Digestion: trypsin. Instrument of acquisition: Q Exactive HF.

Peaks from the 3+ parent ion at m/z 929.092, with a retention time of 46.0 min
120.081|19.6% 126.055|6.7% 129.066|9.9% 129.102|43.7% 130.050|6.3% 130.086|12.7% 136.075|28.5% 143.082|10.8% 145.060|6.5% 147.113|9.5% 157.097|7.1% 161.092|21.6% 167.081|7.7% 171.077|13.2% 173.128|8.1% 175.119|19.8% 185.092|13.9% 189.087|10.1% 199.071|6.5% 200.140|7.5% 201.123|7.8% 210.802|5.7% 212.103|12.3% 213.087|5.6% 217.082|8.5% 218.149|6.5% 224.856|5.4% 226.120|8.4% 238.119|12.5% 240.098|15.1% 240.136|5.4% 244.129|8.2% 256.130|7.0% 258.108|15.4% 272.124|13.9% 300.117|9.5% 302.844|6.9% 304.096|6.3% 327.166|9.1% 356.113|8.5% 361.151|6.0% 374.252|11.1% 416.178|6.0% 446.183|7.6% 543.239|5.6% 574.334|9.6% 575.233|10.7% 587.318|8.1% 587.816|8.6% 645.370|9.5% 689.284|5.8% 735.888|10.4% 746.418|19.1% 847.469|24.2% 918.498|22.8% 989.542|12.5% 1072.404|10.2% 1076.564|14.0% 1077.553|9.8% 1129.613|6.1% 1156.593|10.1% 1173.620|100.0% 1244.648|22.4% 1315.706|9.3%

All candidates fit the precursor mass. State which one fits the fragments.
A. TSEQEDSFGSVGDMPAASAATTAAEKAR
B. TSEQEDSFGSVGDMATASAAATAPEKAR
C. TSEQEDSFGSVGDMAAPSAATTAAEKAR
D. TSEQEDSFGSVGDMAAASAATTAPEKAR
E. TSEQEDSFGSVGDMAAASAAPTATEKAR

Option C: TSEQEDSFGSVGDMAAPSAATTAAEKAR. Matched b and y fragment ions: 13 for A, 7 for B, 16 for C, 9 for D and 9 for E.

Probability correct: 99%
Assignments:
ion	m/z
y12	1173.620
int VG-CO	129.102
y8	847.469
y9	918.498
y13	1244.648
a2	161.092
y1	175.119
immonium F	120.081
y7	746.418
int EQ	258.108
int EQ-H2O	240.098
y11	1076.564
int VGD	272.124
int PS	185.092
b2-H2O	171.077
int APS-H2O	238.119
y10	989.542
y3	374.252
int AA	143.082
b5	575.233
y12-NH3	1156.593
b2	189.087
y5	574.334
b3-H2O	300.117
y6	645.370
y14	1315.706
int AAPS	327.166
y12(2+)+i	587.816
int SE	217.082
int GSV-H2O	226.120
int GSV	244.129
y12(2+)	587.318
int PS-H2O	167.081
b4	446.183
int KA	200.140
int VG	157.097
int APS	256.130
int SE-H2O	199.071
int GS	145.060
int GDM	304.096
int AAP	240.136